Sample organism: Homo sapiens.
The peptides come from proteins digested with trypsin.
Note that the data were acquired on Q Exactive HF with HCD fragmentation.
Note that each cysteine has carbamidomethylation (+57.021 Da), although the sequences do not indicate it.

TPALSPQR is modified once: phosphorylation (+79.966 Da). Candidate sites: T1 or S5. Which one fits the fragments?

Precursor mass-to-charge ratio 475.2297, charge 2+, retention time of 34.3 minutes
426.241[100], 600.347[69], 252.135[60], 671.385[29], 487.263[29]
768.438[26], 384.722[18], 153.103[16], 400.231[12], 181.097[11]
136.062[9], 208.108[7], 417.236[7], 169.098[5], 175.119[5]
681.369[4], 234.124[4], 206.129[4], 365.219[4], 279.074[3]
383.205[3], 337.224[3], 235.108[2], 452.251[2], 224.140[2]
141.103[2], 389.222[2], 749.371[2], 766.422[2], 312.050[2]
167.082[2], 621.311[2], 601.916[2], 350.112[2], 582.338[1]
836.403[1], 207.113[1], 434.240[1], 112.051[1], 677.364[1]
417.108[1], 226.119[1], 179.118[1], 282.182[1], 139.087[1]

The site is T1, that is, T(+79.97)PALSPQR. Modification at T1 explains y4 at 487.263, y5 at 600.347 and y6 at 671.385; modification at S5 does not.

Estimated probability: 99%
What each peak is:
int. PA-CO: 141.103
int. PA: 169.098
y1: 175.119
b2-H3PO4: 181.097
int. PQ: 226.119
b3-H3PO4: 252.135
b2: 279.074
int. PAL: 282.182
b3: 350.112
b4-H3PO4: 365.219
y3-NH3: 383.205
y7++: 384.722
y3: 400.231
prec-H3PO4++: 426.241
b5-H3PO4: 452.251
y4: 487.263
y5-H2O: 582.338
y5: 600.347
y6: 671.385
b7-H3PO4: 677.364
y7: 768.438